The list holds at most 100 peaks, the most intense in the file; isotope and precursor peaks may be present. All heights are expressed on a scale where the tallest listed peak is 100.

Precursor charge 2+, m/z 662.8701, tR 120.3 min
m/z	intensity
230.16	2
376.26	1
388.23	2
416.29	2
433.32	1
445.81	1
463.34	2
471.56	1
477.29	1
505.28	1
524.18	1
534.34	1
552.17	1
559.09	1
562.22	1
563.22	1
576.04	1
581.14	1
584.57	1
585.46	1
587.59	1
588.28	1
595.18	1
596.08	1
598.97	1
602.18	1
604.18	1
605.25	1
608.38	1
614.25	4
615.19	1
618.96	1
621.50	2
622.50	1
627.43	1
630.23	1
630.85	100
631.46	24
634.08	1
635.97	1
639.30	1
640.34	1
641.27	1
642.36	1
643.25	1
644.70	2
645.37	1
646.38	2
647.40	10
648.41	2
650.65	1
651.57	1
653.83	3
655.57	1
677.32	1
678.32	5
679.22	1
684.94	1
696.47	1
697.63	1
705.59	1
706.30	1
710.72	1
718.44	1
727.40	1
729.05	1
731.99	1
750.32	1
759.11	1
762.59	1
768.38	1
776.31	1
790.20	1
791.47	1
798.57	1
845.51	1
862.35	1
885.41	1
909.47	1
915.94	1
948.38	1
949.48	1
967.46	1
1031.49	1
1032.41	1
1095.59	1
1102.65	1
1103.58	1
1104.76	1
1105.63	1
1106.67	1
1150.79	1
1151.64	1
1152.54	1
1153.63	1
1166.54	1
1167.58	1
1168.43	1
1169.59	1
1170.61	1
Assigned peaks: 647.40 = y(4)+, 678.32 = b(3)+, 653.83 = precursor-H2O++, 648.41 = y(4)+ isotope, 679.22 = b(3)+ isotope
Proposed sequence: [TMT6plex]-WM[Oxidation]DLASK[TMT6plex]
Assignment confidence: firm, 99%
Mods: a TMT 6/10/11-plex tag on the N-terminus, oxidation on M2 and a TMT 6/10/11-plex tag on K7 | Elemental formula: C54[13C]8H99N11[15N]2O16S | Calculated mass: 1323.7263 Da | Backbone bonds with an ion: 1 of 6 | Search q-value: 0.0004 | From protein: Myosin-binding protein C, slow-type (Mybpc1, A0A571BEN1) | Location: 86-92 | Neutral mass: 1323.726 Da | Residues the ladder does not order: W1-D3, L4-K7

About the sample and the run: Species of origin: Mus musculus. The digest was prepared with trypsin. Run on Orbitrap Fusion Lumos, fragmented with CID. Fragment masses are of low resolution, good to about 0.5 m/z.